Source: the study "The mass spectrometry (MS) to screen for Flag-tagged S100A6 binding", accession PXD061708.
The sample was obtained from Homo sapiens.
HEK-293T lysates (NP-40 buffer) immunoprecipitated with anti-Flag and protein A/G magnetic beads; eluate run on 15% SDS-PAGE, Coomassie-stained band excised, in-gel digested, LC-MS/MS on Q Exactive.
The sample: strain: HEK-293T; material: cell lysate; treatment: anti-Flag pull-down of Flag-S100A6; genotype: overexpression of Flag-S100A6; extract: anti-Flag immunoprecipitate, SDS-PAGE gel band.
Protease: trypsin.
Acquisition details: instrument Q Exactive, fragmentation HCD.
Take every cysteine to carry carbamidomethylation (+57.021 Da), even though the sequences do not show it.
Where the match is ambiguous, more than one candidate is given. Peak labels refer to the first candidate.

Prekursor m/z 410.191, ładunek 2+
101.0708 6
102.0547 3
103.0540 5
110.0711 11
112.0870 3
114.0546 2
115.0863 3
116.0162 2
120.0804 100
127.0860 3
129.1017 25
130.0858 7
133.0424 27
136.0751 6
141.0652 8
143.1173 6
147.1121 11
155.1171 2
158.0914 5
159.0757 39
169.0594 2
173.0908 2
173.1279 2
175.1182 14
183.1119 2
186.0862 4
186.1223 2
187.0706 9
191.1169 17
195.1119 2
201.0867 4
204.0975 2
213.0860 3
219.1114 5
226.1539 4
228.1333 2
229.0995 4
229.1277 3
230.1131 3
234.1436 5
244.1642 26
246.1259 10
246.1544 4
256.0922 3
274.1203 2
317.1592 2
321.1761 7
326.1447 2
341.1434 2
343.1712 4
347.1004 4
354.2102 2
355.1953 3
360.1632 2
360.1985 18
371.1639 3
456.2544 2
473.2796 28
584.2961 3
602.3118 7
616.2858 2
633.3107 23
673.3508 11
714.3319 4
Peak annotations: 112.0870 [immonium R-NH3] | 133.0424 [immonium C(cam)] | 158.0914 [y1-NH3+] | 159.0757 [a2+] | 169.0594 [b2-H2O+] | 175.1182 [y1+] | 187.0706 [b2+] | 229.1277 [y2-NH3+] | 246.1544 [y2+] | 317.1592 [y5++] | 343.1712 [y3-NH3+] | 347.1004 [b3+] | 360.1985 [y3+] | 456.2544 [y4-NH3+] | 473.2796 [y4+] | 616.2858 [y5-NH3+] | 633.3107 [y5+]
Likeliest peptide: DACLNAR
Conf.: 0.99
Modified residues: only the fixed ones
Formula: C31H54N12O12S
Matched intensity: 35%
Backbone bonds with an ion: 5 of 6
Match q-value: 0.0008
Source protein: Sarcoplasmic/endoplasmic reticulum calcium ATPase 2 (ATP2A2, P16615)
Protein's organism: Homo sapiens
Residues whose order the peaks leave open: D1-A2